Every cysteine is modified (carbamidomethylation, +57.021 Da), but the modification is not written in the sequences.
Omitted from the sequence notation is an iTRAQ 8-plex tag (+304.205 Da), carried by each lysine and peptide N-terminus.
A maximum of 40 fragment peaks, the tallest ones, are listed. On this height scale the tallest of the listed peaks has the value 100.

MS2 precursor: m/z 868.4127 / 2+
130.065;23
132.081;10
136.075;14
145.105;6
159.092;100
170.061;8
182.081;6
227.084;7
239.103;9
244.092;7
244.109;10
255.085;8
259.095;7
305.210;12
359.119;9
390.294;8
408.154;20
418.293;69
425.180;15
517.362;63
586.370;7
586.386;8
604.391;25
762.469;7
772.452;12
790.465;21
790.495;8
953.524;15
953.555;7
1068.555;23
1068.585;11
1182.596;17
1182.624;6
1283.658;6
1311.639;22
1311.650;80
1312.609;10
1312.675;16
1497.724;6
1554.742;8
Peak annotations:
182.081 y1 +Y
239.103 y2 +G
425.180 y3 +W
418.293 b1 +L
517.362 b2 +V
604.391 b3 +S
790.465 b4 +W
953.555 b5 +Y
1068.555 b6 +D
1182.596 b7 +N
1311.650 b8 +E
1497.724 b9 +W
1554.742 b10 +G
586.386 b3-18
772.452 b4-18
390.294 a1
1283.658 a8
244.092 internal-NE
359.119 internal-DNE
136.075 imm(Y)
159.092 imm(W)
305.210 whole tag
Candidate peptides:
- LVSWYDNEWGY	50%
- IVSWYDNEWGY	50%
Neutral mass: 1734.811 Da

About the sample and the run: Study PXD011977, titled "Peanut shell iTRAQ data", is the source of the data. The sample comes from Arachis hypogaea. The sample: run type: fraction series; material: shell; extract: high-pH reversed-phase peptide fraction; itraq channels: mixed treatment conditions. Proteolysis: trypsin. Mass spectrometer used: TripleTOF 5600.